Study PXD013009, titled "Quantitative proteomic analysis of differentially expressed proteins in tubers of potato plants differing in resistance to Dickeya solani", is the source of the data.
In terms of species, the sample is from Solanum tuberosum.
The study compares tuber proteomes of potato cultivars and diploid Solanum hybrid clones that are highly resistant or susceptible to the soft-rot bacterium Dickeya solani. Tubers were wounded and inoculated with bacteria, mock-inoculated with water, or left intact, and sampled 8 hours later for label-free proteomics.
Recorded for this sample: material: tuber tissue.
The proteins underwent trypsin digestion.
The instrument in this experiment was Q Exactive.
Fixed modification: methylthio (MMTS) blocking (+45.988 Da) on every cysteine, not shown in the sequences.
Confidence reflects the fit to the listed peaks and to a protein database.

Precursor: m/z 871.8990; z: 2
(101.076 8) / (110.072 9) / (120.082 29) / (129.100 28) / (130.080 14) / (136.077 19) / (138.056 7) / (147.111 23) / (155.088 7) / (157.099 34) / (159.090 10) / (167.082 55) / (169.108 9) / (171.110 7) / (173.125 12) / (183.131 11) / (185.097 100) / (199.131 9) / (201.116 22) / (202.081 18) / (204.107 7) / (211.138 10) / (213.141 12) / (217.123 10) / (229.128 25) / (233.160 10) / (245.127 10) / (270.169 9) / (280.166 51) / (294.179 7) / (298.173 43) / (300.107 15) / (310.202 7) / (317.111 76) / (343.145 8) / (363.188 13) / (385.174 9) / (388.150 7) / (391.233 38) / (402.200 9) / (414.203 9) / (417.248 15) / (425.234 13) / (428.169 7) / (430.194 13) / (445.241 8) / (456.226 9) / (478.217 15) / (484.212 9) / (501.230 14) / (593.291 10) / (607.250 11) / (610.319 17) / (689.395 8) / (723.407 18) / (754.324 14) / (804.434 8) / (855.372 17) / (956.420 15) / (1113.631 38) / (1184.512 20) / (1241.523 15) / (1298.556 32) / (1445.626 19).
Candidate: PSIFGGPMTTFEDSEK
Reliability: 99%
PTMs: none
Calculated mass: 1741.7869 Da
Cleavages seen: 11 of 15
Order not shown by the fragments: P1-I3, P7-M8, S14-E15
Ions assigned:
(101.076 8) "?" / (110.072 9) "?" / (120.082 29) "immonium F" / (129.100 28) "y1-H2O" / (130.080 14) "?" / (136.077 19) "?" / (138.056 7) "?" / (147.111 23) "y1" / (155.088 7) "?" / (157.099 34) "a2" / (159.090 10) "?" / (167.082 55) "b2-H2O" / (169.108 9) "?" / (171.110 7) "?" / (173.125 12) "?" / (183.131 11) "?" / (185.097 100) "?" / (199.131 9) "?" / (201.116 22) "?" / (202.081 18) "?" / (204.107 7) "?" / (211.138 10) "?" / (213.141 12) "?" / (217.123 10) "?" / (229.128 25) "?" / (233.160 10) "?" / (245.127 10) "?" / (270.169 9) "?" / (280.166 51) "b3-H2O" / (294.179 7) "?" / (298.173 43) "b3" / (300.107 15) "?" / (310.202 7) "?" / (317.111 76) "?" / (343.145 8) "int. GGPM" / (363.188 13) "y3" / (385.174 9) "?" / (388.150 7) "?" / (391.233 38) "?" / (402.200 9) "?" / (414.203 9) "?" / (417.248 15) "a4" / (425.234 13) "?" / (428.169 7) "?" / (430.194 13) "?" / (445.241 8) "b4" / (456.226 9) "?" / (478.217 15) "y4" / (484.212 9) "?" / (501.230 14) "?" / (593.291 10) "?" / (607.250 11) "y5" / (610.319 17) "?" / (689.395 8) "?" / (723.407 18) "?" / (754.324 14) "y6" / (804.434 8) "?" / (855.372 17) "y7" / (956.420 15) "y8" / (1113.631 38) "?" / (1184.512 20) "y10" / (1241.523 15) "y11" / (1298.556 32) "y12" / (1445.626 19) "y13".
Another precursor seems to contribute: SNDLAQPLVDANIPFK, charge 2, m/z 871.46; its peaks: b2 202.081, y2 294.179, b3 317.111, y3 391.233, b4 430.194, b5 501.230, y6 689.395, y10 1113.631